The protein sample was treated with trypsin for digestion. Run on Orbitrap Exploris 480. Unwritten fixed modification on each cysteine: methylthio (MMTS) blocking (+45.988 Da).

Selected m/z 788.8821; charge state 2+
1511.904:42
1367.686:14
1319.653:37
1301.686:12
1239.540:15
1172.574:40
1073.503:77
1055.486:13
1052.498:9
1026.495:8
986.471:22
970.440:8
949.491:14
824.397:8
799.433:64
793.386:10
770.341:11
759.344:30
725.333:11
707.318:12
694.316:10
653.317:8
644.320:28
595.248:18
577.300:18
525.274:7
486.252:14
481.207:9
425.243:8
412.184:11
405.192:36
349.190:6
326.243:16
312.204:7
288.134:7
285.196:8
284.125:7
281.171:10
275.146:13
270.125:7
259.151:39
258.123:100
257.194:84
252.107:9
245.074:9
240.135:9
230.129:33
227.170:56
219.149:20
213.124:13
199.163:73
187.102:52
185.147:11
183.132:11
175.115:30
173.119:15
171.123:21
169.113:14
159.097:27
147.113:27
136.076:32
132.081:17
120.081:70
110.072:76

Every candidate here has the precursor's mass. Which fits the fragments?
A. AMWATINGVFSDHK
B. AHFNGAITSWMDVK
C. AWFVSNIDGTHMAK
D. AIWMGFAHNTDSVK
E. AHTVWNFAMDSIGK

C, that is, AWFVSNIDGTHMAK.

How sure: confident, 99%
Fragment ions: 110.072 is immonium H | 120.081 is immonium F | 147.113 is y1 | 230.129 is a2 | 258.123 is b2 | 349.190 is y3 | 405.192 is b3 | 486.252 is y4 | 644.320 is y6 | 707.318 is b13-NH3^2+ | 759.344 is y7 | 986.471 is y9 | 1055.486 is y10-H2O | 1073.503 is y10 | 1172.574 is y11 | 1319.653 is y12